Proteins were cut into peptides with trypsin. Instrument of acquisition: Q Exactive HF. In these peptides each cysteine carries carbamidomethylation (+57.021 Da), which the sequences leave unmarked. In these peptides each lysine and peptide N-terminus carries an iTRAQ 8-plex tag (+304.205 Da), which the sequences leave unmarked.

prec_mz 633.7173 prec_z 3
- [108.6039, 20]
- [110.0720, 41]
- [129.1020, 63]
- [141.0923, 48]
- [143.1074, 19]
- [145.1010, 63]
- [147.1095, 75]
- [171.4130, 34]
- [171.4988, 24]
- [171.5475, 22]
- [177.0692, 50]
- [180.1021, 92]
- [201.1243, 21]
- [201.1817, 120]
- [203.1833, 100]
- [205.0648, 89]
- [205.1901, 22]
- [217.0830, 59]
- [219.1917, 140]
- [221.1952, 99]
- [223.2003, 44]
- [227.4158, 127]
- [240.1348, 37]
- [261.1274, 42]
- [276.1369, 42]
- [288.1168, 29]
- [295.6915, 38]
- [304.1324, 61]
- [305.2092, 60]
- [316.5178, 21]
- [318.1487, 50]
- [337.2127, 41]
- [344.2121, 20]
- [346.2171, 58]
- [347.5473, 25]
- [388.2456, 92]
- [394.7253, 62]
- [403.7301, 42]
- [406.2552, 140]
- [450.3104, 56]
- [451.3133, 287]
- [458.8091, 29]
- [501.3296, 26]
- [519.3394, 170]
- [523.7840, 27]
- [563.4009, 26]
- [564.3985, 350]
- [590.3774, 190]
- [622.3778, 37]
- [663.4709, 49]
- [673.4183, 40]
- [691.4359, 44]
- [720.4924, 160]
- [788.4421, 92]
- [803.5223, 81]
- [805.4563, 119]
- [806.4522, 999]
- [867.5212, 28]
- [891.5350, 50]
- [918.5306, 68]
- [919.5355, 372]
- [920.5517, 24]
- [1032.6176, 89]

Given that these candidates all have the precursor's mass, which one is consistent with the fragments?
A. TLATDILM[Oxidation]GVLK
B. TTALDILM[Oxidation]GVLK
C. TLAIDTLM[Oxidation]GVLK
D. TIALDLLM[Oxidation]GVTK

TLATDILM[Oxidation]GVLK, option A. The b and y ions that match come to 12 for A, 10 for B, 10 for C and 4 for D.

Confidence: 0.99
Annotated peaks:
internal M[Oxidation]G-CO	177.07
internal M[Oxidation]G	205.06
internal LM[Oxidation]	261.13
internal ATD	288.12
internal M[Oxidation]GV	304.13
whole tag	305.21
internal LM[Oxidation]G	318.15
b1	406.26
y1	451.31
b2-H2O	501.33
b2	519.34
y2	564.40
b3	590.38
y3	663.47
b4-H2O	673.42
b4	691.44
y4	720.49
b5-H2O	788.44
y5-CH4SO	803.52
b5	806.45
y5	867.52
a6	891.54
b6	919.54
b7	1032.62